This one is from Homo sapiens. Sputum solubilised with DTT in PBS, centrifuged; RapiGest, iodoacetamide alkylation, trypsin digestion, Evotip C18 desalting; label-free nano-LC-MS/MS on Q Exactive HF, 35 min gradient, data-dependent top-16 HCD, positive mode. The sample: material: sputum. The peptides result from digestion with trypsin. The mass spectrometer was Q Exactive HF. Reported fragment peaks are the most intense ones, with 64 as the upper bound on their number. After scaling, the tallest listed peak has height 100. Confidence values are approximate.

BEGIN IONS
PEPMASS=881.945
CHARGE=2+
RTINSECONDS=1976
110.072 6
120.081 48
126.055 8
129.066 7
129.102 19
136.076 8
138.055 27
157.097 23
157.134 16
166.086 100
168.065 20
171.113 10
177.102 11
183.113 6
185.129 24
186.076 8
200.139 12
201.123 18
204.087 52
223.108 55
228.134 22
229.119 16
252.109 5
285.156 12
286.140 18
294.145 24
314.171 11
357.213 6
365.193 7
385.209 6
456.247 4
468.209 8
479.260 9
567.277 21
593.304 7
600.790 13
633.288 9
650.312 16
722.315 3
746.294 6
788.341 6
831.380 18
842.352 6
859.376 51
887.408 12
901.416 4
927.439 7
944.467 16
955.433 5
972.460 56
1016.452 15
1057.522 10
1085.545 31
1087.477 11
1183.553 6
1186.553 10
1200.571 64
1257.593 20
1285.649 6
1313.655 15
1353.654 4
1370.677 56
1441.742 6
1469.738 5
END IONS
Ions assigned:
Imm-H	110.072
Imm-F	120.081
int. AG	129.066
int. GV-CO	129.102
Imm-Y	136.076
int. GV	157.097
a2	157.134
y1	166.086
int. IG	171.113
b2	185.129
int. ID-CO	201.123
y2	223.108
int. GVA	228.134
int. ID	229.119
int. NH	252.109
int. GVAG	285.156
int. DIG	286.140
y3	294.145
b3	314.171
int. NHL	365.193
int. DIGV	385.209
int. HLID	479.260
b10++	600.790
b6	722.315
a7	831.380
b7-NH3	842.352
b7	859.376
a8	944.467
b8-NH3	955.433
b8	972.460
b9	1085.545
b10-NH3	1183.553
b10	1200.571
b11	1313.655
b12-NH3	1353.654
b12	1370.677
a13	1441.742
b13	1469.738
Interpretation: IAEYMNHLIDIGVAGF
Confidence: confident, 99%
Theoretical neutral mass: 1761.8760 Da | Intensity explained: 72% | Cleavages seen: 12 of 15 | Neutral mass: 1761.875 Da | Peptide ends: one end was not made by the enzyme